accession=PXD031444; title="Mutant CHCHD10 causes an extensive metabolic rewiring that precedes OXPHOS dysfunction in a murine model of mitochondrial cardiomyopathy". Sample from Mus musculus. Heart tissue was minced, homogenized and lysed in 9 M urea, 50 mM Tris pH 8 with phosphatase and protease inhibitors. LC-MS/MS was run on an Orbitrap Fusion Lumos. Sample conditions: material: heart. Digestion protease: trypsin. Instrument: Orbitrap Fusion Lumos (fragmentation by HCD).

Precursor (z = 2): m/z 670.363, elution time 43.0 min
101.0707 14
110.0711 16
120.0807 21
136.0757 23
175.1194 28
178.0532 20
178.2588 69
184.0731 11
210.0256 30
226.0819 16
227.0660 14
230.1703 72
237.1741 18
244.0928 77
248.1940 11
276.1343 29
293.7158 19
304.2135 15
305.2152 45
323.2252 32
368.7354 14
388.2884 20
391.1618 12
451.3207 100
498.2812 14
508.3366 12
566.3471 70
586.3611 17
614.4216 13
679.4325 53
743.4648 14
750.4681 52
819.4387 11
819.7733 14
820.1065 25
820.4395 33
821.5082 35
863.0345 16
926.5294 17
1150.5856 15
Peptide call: DQFQAALDK[TMTpro], probability 99%
Molecular formula: C53[13C]7H95N13[15N]2O19
Calculated monoisotopic mass: 1338.7104 Da
Cleavages seen: 7 of 8
Neutral mass: 1338.711 Da
Order taken from the database: D1-Q2
Assigned peaks: {"imm(Q)": 101.0707, "imm(F)": 120.0807, "b2-18": 226.0819, "b2-17": 227.0660, "b2": 244.0928, "cleaved tag": 305.2152, "b3": 391.1618, "y1": 451.3207, "y2": 566.3471, "y3": 679.4325, "y4": 750.4681, "y5": 821.5082}